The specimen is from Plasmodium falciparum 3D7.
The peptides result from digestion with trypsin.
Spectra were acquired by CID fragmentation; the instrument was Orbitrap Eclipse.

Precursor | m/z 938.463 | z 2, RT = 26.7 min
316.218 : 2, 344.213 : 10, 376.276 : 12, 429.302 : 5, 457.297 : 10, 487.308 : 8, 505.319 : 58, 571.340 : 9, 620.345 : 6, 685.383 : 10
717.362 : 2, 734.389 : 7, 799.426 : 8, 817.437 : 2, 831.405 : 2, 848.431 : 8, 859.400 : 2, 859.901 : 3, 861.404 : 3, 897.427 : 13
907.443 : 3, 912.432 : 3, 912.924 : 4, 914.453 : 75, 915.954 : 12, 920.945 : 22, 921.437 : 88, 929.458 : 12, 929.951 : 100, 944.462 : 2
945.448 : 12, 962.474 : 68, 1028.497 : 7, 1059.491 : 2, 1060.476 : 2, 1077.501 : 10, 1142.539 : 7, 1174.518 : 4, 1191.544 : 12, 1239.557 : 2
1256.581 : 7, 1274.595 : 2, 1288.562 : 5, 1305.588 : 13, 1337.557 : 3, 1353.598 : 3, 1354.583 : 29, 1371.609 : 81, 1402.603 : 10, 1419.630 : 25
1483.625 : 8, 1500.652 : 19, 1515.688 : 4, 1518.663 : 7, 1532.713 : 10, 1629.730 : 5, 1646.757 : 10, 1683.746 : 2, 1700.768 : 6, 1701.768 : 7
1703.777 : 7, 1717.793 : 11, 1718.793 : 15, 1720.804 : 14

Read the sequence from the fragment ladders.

The uncharged mass of the precursor at m/z 938.463 (2+) is 1874.911 Da.

The y ladder begins at 19.018 (water plus a proton) and is read from the C-terminus:
y1 376.276: +357.258 = K(+229.16)
y2 505.319: +129.043 = E
y3 620.345: +115.026 = D
y4 734.389: +114.044 = N
y5 848.431: +114.042 = N
y6 962.474: +114.043 = N
y7 1077.501: +115.027 = D
y8 1191.544: +114.043 = N
y9 1305.588: +114.044 = N
y10 1419.630: +114.042 = N
y11 1532.713: +113.083 = L/I
Between the last y ion and the whole peptide (MH+): 343.21 = N with the terminal +229.16

The b ladder begins at 1.007 (a proton) and is read from the N-terminus:
b1 344.213: +343.206 = N with the terminal +229.16
b2 457.297: +113.084 = L/I
b3 571.340: +114.043 = N
b4 685.383: +114.043 = N
b5 799.426: +114.043 = N
b6 914.453: +115.027 = D
b7 1028.497: +114.044 = N
b8 1142.539: +114.042 = N
b9 1256.581: +114.042 = N
b10 1371.609: +115.028 = D
b11 1500.652: +129.043 = E
From the last b ion up to MH+ less water: 357.26 = K(+229.16)

We match the spectrum to (tmt)-NINNNDNNNDEK(tmt), calculated mass 1874.912 Da. Note that the steps do not separate L from I.

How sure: 99%
Assigned peaks:
376.28  y1
505.32  y2
620.35  y3
734.39  y4
848.43  y5
962.47  y6
1077.50  y7
1191.54  y8
1305.59  y9
1419.63  y10
1532.71  y11
344.21  b1
457.30  b2
571.34  b3
685.38  b4
799.43  b5
914.45  b6
1028.50  b7
1142.54  b8
1256.58  b9
1371.61  b10
1500.65  b11
487.31  y2-H2O
717.36  y4-NH3
831.41  y5-NH3
944.46  y6-H2O
945.45  y6-NH3
1059.49  y7-H2O
1060.48  y7-NH3
1174.52  y8-NH3
1288.56  y9-NH3
1402.60  y10-NH3
1515.69  y11-NH3
897.43  b6-NH3
1239.56  b9-NH3
1353.60  b10-H2O
1354.58  b10-NH3
1483.63  b11-NH3
316.22  a1
429.30  a2
929.46  precursor-H2O^2
929.95  precursor-NH3^2